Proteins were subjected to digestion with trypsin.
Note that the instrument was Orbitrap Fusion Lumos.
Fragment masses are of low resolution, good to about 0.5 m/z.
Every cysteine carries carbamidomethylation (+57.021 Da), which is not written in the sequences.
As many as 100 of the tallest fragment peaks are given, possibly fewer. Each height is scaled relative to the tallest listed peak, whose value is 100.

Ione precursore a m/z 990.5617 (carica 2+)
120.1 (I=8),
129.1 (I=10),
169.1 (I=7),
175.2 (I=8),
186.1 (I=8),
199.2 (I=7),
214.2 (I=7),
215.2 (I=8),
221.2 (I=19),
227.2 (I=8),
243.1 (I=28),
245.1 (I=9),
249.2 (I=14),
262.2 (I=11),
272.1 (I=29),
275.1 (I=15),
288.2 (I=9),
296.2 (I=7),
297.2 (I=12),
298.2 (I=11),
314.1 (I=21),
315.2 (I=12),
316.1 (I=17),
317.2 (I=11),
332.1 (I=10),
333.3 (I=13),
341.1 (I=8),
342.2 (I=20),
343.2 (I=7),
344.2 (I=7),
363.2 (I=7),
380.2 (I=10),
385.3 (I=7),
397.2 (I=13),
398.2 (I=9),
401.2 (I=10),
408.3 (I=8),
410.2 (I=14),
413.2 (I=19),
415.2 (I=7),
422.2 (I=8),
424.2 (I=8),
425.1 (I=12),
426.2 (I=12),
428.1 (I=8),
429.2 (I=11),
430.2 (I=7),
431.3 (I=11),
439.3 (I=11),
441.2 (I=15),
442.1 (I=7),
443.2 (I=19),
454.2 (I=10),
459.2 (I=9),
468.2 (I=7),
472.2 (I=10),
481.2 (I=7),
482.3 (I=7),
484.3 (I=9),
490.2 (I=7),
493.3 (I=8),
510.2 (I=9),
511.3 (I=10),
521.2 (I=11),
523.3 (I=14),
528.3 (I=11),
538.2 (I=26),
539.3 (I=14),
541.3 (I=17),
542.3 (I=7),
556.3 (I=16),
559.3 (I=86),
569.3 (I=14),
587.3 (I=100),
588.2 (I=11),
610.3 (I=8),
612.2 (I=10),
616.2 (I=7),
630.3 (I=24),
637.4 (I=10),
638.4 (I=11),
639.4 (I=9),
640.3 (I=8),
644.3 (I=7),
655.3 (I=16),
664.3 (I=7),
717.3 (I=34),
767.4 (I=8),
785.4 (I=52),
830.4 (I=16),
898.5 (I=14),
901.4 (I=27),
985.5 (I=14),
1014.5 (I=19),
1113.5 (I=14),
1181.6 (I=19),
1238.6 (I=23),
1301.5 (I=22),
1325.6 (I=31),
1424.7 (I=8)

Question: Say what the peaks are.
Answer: {"imm. F": 120.1, "b2": 129.1, "b3": 243.1, "a4": 314.1, "b4": 342.2, "a5": 415.2, "b5-H2O": 425.1, "b5": 443.2, "y4-H2O": 472.2, "y4": 490.2, "a6": 528.3, "b6-H2O": 538.2, "b6": 556.3, "y5-H2O": 569.3, "y5": 587.3, "y5 iso1": 588.2, "b7-NH3": 638.4, "b7": 655.3, "y7-H2O": 767.4, "y7": 785.4, "y8": 898.5, "y9": 985.5, "y11": 1181.6, "y12": 1238.6, "y13": 1325.6, "y14": 1424.7}

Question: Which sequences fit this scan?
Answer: GANVTLVSGPVSLPTPPFVK
Conf.: 0.99
Not ruled out: n/a

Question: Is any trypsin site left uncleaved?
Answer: No missed sites.

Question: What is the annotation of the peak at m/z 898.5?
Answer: The identity of the m/z 898.5 peak is y8: the last 8 residues (LPTPPFVK), charge 1+.